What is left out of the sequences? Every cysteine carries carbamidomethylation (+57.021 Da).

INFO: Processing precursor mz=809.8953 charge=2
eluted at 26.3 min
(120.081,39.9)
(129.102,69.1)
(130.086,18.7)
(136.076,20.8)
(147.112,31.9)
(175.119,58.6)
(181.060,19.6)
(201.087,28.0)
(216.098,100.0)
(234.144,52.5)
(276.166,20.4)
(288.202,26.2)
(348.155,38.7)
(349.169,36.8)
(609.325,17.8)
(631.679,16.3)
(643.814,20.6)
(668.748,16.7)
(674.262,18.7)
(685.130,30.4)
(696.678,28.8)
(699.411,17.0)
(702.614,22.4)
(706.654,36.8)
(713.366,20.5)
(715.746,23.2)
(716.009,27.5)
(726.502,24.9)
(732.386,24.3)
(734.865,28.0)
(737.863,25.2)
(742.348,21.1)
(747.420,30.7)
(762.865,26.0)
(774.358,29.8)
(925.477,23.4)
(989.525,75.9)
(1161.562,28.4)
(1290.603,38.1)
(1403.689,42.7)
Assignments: {"129.10": "y1-H2O", "130.09": "y1-NH3", "147.11": "y1", "216.10": "b2", "989.53": "y9", "1161.56": "y11", "1290.60": "y12", "1403.69": "y13"}
Interpretation: SQLEGDARPGMTQTK
Confidence: 90%
Modified residues: none
Formula: C65H111N21O25S
Calculated monoisotopic mass: 1617.7781 Da
Error: -1.2 ppm
Matched intensity: 32%
Species: Schistosoma mansoni
Neutral mass: 1617.776 Da
Stretches of unproven order: S1-Q2, G5-D6, A7-T14

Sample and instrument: Species: Schistosoma mansoni. Experimental condition: material: male head; time: adult, 45 days after mouse infection; sex: male. The protease used was trypsin.